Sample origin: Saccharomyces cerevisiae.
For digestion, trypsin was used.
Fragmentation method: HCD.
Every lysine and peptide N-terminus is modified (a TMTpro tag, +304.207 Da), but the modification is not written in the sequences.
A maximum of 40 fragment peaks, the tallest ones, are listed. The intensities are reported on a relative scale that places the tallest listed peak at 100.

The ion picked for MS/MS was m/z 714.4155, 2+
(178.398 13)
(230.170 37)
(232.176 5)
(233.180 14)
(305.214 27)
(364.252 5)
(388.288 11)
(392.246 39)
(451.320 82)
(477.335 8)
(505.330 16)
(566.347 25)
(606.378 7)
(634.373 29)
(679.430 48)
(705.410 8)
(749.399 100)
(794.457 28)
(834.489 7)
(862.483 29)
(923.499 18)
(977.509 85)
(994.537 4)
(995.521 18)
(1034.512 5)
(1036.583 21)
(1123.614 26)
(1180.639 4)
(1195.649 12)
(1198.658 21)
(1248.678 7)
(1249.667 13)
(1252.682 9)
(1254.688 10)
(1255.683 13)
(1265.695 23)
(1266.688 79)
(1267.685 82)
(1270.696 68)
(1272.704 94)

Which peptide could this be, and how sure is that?
SLEDLDK (confidence 90%) / SIEDIDK (confidence 5%)

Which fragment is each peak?
ion	m/z
intact tag	305.214
a1	364.252
b1	392.246
y1	451.320
a2	477.335
b2	505.330
y2	566.347
a3	606.378
b3	634.373
y3	679.430
precursor-18^2	705.410
b4	749.399
y4	794.457
a5	834.489
b5	862.483
y5	923.499
b6	977.509
y6	1036.583

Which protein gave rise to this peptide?
RNA annealing protein YRA1 (YRA1, Q12159), residues 211 to 217 (shared; other genes: 1).

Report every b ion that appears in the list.
b1, b2, b3, b4, b5 and b6.